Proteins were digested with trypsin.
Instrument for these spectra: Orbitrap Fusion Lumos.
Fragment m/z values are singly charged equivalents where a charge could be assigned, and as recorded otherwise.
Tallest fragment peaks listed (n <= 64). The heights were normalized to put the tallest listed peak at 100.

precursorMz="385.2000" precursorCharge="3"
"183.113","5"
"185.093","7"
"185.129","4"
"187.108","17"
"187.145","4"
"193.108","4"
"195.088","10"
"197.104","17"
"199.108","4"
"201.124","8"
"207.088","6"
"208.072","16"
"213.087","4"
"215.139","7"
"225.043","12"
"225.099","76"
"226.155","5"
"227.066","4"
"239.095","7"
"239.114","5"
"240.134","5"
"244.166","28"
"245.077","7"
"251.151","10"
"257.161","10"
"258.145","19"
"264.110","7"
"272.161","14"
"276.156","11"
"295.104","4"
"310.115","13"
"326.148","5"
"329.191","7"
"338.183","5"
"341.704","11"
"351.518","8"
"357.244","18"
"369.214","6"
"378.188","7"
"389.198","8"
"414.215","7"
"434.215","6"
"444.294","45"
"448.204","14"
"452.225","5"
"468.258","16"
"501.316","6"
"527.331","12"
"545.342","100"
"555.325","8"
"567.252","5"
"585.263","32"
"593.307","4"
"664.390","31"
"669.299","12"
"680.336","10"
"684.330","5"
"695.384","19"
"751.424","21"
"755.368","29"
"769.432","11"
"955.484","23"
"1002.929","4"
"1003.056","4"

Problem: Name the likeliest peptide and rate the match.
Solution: TPSLAVHGDEK (0.99)

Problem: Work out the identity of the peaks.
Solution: 199.108 is b2 | 258.145 is a3 | 276.156 is y2 | 351.518 is y10+++ | 378.188 is y7++ | 448.204 is y4 | 567.252 is y5-H2O | 585.263 is y5 | 684.330 is y6 | 755.368 is y7 | 955.484 is y9